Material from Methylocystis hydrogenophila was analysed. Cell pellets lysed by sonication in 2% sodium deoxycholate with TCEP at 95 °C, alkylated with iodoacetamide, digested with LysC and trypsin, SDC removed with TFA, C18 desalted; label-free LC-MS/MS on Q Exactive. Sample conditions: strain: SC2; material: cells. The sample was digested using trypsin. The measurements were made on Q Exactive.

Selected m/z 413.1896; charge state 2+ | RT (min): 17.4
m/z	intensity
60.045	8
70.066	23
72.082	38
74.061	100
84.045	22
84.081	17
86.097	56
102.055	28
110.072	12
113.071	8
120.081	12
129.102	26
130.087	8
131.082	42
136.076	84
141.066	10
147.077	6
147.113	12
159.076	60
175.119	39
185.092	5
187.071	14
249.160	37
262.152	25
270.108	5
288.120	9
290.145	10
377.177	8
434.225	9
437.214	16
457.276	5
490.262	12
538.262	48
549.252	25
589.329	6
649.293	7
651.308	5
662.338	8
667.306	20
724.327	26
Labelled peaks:
y1	175.12
y2	290.15
y3	437.21
y4	538.26
y5	667.31
y6	724.33
b2	159.08
b3	288.12
y5-H2O	649.29
b2-H2O	141.07
b3-H2O	270.11
a1	74.06
a2	131.08
int GE	187.07
imm(E-H2O)	84.05
imm(E)	102.06
imm(F)	120.08
Sequence: TGETFDR (confidence 0.99)
Mods: none; Formula: C34H52N10O14; Explained intensity: 51%; Cleavages seen: 6 of 6; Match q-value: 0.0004; Observed mass: 824.365 Da